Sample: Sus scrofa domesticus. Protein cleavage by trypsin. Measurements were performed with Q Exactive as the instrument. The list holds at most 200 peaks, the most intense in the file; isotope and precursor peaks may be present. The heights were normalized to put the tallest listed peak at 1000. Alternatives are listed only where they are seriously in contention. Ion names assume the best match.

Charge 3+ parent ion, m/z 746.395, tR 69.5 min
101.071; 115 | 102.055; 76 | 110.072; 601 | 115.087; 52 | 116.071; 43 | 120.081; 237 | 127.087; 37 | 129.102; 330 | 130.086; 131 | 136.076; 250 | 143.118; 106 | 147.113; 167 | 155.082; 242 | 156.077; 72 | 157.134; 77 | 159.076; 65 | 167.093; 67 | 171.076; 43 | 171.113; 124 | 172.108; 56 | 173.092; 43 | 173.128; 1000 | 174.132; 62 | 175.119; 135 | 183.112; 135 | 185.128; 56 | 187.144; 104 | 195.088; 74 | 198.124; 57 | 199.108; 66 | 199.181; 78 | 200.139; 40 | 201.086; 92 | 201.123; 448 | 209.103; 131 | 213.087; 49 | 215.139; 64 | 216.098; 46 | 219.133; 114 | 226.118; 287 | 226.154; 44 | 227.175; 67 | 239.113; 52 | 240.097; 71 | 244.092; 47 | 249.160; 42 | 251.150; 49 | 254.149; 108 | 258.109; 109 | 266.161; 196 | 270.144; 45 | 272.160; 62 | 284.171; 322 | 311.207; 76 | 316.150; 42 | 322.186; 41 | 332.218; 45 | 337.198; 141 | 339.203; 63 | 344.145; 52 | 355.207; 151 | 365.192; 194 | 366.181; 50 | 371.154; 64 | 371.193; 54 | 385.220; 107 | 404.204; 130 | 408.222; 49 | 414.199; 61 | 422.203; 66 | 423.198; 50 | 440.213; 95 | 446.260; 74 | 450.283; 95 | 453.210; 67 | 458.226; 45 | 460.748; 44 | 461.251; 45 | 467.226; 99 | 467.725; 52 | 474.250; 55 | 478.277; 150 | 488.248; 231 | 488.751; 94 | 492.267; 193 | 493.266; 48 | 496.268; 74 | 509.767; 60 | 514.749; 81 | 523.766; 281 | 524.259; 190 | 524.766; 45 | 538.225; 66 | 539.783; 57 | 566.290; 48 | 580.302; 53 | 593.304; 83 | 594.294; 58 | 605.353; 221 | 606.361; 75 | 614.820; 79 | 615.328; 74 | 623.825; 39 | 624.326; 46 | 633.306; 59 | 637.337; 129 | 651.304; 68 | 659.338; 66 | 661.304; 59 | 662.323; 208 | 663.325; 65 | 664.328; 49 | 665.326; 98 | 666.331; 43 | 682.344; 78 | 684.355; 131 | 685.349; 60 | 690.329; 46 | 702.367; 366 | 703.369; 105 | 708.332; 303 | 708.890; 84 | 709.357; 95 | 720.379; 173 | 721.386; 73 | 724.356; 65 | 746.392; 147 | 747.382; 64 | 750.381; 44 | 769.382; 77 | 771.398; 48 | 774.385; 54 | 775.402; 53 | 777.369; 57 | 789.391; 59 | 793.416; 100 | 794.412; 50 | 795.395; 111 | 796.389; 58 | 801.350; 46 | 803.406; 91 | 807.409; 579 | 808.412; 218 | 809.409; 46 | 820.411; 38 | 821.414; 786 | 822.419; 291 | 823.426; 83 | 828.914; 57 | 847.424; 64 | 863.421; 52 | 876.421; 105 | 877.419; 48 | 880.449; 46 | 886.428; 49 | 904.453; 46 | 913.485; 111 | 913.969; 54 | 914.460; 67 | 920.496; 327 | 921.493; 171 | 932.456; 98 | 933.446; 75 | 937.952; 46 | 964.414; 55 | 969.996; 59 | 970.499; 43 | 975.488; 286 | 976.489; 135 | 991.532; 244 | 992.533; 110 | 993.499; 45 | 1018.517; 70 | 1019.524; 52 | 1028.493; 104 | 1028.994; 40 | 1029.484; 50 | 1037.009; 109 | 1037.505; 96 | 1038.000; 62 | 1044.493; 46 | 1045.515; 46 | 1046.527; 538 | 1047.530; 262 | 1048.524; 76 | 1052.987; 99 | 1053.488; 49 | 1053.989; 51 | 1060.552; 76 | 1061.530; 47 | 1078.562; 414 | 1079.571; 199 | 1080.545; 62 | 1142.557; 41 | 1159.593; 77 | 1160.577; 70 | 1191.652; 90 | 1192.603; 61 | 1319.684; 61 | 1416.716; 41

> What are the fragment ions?
imm(H) 110.072 | int PG-CO 127.087 | y1-H2O 129.102 | y1-NH3 130.086 | a2 143.118 | y1 147.113 | int PG 155.082 | int AL-CO 157.134 | int SA 159.076 | int GH-CO 167.093 | b2 171.113 | int LS-CO 173.128 | int LS-CO isotope 174.132 | int LS-H2O 183.112 | int AL 185.128 | int GH 195.088 | a3 200.139 | int LS 201.123 | int HA 209.103 | int PGA 226.118 | int HL 251.150 | int ALS-H2O 254.149 | y2-H2O 266.161 | int ALS 272.160 | y2 284.171 | int LSD 316.150 | int LHA 322.186 | y3-H2O 337.198 | int LPGA 339.203 | int LDD 344.145 | y3 355.207 | b4 365.192 | y7++ 404.204 | int GHLD 423.198 | a5 450.283 | int SDLH 453.210 | y8++ 460.748 | y8++ isotope 461.251 | b5 478.277 | b10++ 488.248 | b10++ isotope 488.751 | y4 492.267 | y4 isotope 493.266 | y9++ 496.268 | b11++ 523.766 | y10++ 539.783 | b12++ 580.302 | b6 593.304 | y5 605.353 | y5 isotope 606.361 | b13-H2O++ 614.820 | b13-H2O++ isotope 615.328 | b13++ 623.825 | b13++ isotope 624.326 | b14++ 659.338 | y6-H2O 702.367 | y6-H2O isotope 703.369 | b7 708.332 | y14++ 708.890 | y6 720.379 | y6 isotope 721.386 | p+++ 746.392 | a8 793.416 | a8 isotope 794.412 | b8-H2O 803.406 | y7 807.409 | y7 isotope 808.412 | y7 2nd isotope 809.409 | b8 821.414 | b8 isotope 822.419 | b8 2nd isotope 823.426 | y17++ 880.449 | y8 920.496 | y8 isotope 921.493 | b10 975.488 | b10 isotope 976.489 | y9 991.532 | y9 isotope 992.533 | b11 1046.527 | b11 isotope 1047.530 | y10-H2O 1060.552 | y10-NH3 1061.530 | y10 1078.562 | y10 isotope 1079.571 | y11 1191.652

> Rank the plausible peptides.
- AVGHLDDLPGALSALSDLHAHK [99%]

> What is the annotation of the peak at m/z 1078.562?
That's y10 at m/z 1078.562, in other words the last 10 residues (SALSDLHAHK), charge 1+.